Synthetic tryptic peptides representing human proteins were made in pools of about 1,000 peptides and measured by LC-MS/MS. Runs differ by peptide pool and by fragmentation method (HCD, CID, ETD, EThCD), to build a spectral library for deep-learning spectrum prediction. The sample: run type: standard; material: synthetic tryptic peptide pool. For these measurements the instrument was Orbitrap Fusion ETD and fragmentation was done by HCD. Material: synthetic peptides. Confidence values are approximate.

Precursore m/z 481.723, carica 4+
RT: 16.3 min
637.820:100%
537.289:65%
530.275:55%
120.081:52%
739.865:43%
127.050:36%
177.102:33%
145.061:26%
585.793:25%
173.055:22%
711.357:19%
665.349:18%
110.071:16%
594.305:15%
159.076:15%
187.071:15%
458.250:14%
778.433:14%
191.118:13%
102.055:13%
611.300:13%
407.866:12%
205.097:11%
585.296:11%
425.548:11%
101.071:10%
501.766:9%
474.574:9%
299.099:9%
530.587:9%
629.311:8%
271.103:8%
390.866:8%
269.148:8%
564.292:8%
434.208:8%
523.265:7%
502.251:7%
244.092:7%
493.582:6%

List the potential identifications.
GDSGEGFSQGSHLQPHQR
Chance of being right: 0.99

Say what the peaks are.
ion	m/z
y11^2+	637.820
y4	537.289
y9^2+	530.275
F immonium	120.081
y13^2+	739.865
int GF-CO	177.102
a2	145.061
y10-NH3^2+	585.793
b2	173.055
y12^2+	711.357
y5	665.349
H immonium	110.071
y10^2+	594.305
int GE-CO	159.076
int GE	187.071
y7^2+	458.250
y6	778.433
E immonium	102.055
int GF	205.097
y10-H2O^2+	585.296
y11^3+	425.548
Q immonium	101.071
y8^2+	501.766
y12^3+	474.574
b4-H2O	299.099
y11-NH3^2+	629.311
y4^2+	269.148
int GEG	244.092
y13^3+	493.582

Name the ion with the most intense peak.
Assignment for m/z 637.820: y11^2+, i.e. the last 11 residues (SQGSHLQPHQR), charge 2+.

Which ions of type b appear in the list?
b2.

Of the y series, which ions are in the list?
y4, y5, y6, y7, y8, y9, y10, y11, y12 and y13.

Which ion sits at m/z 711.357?
The ion y12^2+ accounts for m/z 711.357: the last 12 residues (FSQGSHLQPHQR), charge 2+.